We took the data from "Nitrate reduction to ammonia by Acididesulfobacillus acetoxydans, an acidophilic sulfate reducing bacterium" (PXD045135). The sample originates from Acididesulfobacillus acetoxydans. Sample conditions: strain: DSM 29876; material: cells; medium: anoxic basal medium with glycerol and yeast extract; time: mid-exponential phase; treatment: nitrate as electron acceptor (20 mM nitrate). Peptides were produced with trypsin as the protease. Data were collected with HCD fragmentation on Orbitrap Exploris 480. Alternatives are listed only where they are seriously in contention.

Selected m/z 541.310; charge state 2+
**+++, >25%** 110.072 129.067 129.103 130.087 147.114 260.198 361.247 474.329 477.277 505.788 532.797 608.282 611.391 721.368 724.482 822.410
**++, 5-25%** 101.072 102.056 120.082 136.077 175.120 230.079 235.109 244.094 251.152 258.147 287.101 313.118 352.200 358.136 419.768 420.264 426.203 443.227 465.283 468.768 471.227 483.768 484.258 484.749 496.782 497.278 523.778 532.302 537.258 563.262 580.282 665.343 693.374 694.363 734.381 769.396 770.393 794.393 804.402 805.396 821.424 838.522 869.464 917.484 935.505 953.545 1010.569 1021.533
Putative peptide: AGDNLHLTLK (confidence 0.99)
Modifications: none
Calculated monoisotopic mass: 1080.5928 Da
Explained intensity: 79%
Backbone bonds with an ion: 9 of 9
From protein: RNA 2',3'-cyclic phosphodiesterase (DEACI_0345, A0A8S0X6E8)
Protein positions: 35-44
Observed mass: 1080.605 Da
Assignments: y1 147.114; y1-H2O 129.103; y5 611.391; y9^2 505.788; y1-NH3 130.087; y3 361.247; y4 474.329; b6 608.282; precursor-NH3^2 532.797; b2 129.067; y6 724.482; b8 822.410; Imm-H 110.072; y2 260.198; y8^2 477.277; b7 721.368; b8-H2O 804.402; y8 953.545; b3 244.094; precursor-H2O^2 532.302; a2 101.072; y7 838.522; b9-H2O 917.484; y9-NH3^2 497.278; internal-LH 251.152; y7^2 419.768; b4 358.136; b8-NH3 805.396; a5 443.227; y9 1010.569; b9 935.505; y9-H2O^2 496.782; internal-GDN 287.101; a7 693.374; internal-DN 230.079; b5 471.227; internal-HLT 352.200; internal-LHLT 465.283; y8-NH3^2 468.768